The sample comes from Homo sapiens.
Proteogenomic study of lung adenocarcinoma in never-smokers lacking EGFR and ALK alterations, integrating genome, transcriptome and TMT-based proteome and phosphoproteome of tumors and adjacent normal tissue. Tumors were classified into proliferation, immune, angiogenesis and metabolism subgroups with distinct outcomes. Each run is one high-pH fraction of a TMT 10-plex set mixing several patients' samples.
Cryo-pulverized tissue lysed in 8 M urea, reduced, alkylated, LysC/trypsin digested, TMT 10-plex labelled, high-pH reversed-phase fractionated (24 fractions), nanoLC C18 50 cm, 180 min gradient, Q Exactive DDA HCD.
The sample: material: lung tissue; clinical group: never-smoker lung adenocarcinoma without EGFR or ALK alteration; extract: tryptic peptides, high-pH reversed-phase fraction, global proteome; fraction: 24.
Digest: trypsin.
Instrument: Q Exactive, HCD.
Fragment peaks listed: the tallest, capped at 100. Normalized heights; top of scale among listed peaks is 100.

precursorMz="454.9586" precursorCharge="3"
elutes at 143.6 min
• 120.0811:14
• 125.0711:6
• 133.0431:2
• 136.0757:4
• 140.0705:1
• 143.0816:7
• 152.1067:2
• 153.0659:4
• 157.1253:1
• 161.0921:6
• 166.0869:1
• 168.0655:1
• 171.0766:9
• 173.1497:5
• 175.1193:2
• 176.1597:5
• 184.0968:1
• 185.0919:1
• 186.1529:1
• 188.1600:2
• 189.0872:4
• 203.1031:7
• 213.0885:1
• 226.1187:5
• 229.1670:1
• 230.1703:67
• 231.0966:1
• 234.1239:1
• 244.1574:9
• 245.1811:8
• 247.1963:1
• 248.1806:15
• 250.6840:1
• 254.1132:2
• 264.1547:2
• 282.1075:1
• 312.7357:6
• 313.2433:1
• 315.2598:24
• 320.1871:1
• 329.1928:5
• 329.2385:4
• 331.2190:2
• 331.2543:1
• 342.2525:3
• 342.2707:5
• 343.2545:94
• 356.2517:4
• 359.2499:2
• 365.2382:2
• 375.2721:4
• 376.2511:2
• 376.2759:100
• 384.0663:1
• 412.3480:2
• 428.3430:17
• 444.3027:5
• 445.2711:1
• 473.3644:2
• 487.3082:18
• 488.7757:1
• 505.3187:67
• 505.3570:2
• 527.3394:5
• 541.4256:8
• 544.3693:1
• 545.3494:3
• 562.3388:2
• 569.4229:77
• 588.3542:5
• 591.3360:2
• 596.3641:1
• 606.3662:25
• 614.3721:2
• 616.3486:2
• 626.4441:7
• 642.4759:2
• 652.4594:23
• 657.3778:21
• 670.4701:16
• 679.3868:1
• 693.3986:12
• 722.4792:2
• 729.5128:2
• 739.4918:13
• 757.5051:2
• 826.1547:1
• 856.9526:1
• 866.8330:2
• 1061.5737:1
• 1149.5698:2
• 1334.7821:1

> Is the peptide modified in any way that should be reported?
Yes. Modification entry: a TMT 6/10/11-plex tag on the N-terminus and a TMT 6/10/11-plex tag on K8.

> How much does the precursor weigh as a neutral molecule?
Computed: 1361.854 Da. Method: (m/z − 1.00728) × 3.

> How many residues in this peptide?
Its length is 8 residues.

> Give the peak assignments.
376.2759 [y1 +K(tmt)], 505.3187 [y2 +E], 606.3662 [y3 +T], 693.3986 [y4 +S], 343.2545 [b1 +(tmt)-L], 569.4229 [b3 +LL], 670.4701 [b4 +T], 757.5051 [b5 +S], 359.2499 [y1-NH3], 487.3082 [y2-H2O], 244.1574 [y2-H2O++], 588.3542 [y3-H2O], 652.4594 [b4-H2O], 739.4918 [b5-H2O], 315.2598 [a1], 428.3430 [a2], 541.4256 [a3], 642.4759 [a4], 729.5128 [a5], 161.0921 [int(TS-CO)], 171.0766 [int(TS-H2O)], 189.0872 [int(TS)], 203.1031 [int(TE-CO)], 213.0885 [int(TE-H2O)], 231.0966 [int(TE)], 230.1703 [intact tag]

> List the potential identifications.
1. (tmt)-LLLTSTEK(tmt) (prob. 0.99)

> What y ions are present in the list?
y1, y2, y3 and y4.